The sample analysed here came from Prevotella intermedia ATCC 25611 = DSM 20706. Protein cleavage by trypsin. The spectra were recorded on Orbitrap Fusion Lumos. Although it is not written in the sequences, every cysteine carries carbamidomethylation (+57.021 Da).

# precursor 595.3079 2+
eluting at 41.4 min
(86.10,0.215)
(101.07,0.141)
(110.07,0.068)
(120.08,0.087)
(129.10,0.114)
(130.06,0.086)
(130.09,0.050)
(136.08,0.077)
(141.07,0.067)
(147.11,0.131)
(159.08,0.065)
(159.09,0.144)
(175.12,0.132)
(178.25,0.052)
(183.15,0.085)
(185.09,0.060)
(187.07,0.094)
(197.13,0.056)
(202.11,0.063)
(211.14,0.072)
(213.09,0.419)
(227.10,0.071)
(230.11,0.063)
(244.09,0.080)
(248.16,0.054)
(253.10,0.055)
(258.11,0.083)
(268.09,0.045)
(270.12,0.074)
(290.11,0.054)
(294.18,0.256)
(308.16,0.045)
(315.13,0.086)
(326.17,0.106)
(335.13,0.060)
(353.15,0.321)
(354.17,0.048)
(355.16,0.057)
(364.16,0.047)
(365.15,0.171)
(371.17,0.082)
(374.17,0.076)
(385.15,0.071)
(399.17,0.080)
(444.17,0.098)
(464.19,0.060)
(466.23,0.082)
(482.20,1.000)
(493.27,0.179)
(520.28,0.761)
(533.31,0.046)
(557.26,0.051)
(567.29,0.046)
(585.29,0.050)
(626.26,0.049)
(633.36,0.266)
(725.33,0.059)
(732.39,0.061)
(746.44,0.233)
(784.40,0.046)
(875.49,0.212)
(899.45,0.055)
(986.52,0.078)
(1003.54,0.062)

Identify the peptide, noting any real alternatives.
ADQELLPEFK (very high, 99%)

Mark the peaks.
86.10,imm. L/I
101.07,imm. Q
120.08,imm. F
129.10,y1-H2O
130.09,y1-NH3
147.11,y1
159.08,a2
187.07,b2
294.18,y2
315.13,b3
374.17,int PEF
444.17,b4
493.27,y8-H2O²⁺
520.28,y4
557.26,b5
633.36,y5
746.44,y6
875.49,y7
986.52,y8-NH3
1003.54,y8